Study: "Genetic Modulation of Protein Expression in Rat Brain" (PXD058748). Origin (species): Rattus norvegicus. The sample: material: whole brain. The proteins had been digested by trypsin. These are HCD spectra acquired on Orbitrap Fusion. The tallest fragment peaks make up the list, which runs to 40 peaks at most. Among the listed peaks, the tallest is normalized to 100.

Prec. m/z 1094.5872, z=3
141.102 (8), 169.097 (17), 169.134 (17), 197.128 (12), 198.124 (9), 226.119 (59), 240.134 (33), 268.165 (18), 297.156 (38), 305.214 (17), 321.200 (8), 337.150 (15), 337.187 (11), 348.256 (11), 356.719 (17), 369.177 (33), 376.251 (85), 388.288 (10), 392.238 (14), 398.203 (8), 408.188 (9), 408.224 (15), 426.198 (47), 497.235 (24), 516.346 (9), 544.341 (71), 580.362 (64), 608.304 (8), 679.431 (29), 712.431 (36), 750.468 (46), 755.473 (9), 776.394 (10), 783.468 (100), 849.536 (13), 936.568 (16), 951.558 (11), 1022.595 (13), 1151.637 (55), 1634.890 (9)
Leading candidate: [TMTpro]-APAPAAPAAEPQAEAPVASSEQSVAVK[TMTpro]E
Match probability: 90%
Other possibilities: none
Modifications: a TMTpro tag on the N-terminus and a TMTpro tag on K27
Precursor mass error: -1.2 ppm
Backbone bonds with an ion: 13 of 27
Interpreted peaks: 141.10 internal-PA-CO, 169.10 internal-PA, 169.13 internal-PV-CO, 197.13 internal-PV, 198.12 internal-PQ-CO, 226.12 internal-PQ, 240.13 internal-APA, 268.17 internal-APV, 297.16 internal-PQA, 305.21 cleaved tag, 337.19 internal-PAPA, 348.26 a1, 369.18 internal-PAAE, 376.25 b1, 408.22 internal-PAPAA, 426.20 internal-AEPQ, 497.24 internal-PQAEA, 516.35 a3, 544.34 b3, 580.36 y2, 679.43 y3, 712.43 b5, 750.47 y4, 755.47 a6, 783.47 b6, 849.54 y5, 936.57 y6, 951.56 b8, 1022.60 b9, 1151.64 b10, 1634.89 y13